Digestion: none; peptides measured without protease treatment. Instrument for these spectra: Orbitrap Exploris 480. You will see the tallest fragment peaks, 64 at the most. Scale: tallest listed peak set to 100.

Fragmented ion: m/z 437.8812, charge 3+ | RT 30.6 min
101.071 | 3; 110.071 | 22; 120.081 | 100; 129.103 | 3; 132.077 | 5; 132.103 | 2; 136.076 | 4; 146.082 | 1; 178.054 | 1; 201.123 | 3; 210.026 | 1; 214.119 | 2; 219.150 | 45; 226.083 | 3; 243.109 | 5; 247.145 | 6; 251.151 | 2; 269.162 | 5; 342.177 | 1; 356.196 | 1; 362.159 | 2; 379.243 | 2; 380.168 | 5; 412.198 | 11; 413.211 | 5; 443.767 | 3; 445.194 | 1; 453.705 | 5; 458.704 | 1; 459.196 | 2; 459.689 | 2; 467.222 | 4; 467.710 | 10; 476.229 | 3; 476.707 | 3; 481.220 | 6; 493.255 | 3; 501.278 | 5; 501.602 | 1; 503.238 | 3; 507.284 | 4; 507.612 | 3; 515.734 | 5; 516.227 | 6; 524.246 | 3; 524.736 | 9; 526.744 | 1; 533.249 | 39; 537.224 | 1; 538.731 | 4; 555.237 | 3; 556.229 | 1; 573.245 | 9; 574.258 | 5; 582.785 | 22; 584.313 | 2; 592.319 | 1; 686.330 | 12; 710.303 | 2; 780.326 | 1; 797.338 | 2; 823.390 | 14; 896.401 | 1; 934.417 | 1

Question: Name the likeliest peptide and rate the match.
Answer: FVNQHLC[+57.0215]GSHL
P(correct): 99%
Lower-ranked matches: n/a

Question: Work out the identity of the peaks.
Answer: 132.10 -> y1, 269.16 -> y2, 356.20 -> y3, 413.21 -> y4, 573.25 -> y5, 686.33 -> y6, 823.39 -> y7, 412.20 -> y7(2+), 476.23 -> y8(2+), 533.25 -> y9(2+), 582.79 -> y10(2+), 247.15 -> b2, 251.15 -> y2-H2O, 555.24 -> y5-H2O, 934.42 -> y8-NH3, 467.22 -> y8-H2O(2+), 467.71 -> y8-NH3(2+), 524.25 -> y9-H2O(2+), 524.74 -> y9-NH3(2+), 219.15 -> a2, 214.12 -> int(VN), 243.11 -> int(NQ), 342.18 -> int(VNQ), 380.17 -> int(NQH), 493.26 -> int(NQHL), 101.07 -> imm(Q), 110.07 -> imm(H), 120.08 -> imm(F)

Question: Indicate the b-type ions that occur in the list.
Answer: b2.

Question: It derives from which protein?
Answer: Insulin, isoform 2 (INS-IGF2, F8WCM5), residues 25 to 35; the same sequence is also encoded elsewhere (other genes: 1).

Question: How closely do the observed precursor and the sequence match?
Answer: The theoretical value, m/z 437.8803, yields a relative error of +2.1 ppm.

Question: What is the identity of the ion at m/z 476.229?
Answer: The ion y8(2+) accounts for m/z 476.229: the last 8 residues (QHLCGSHL), charge 2+.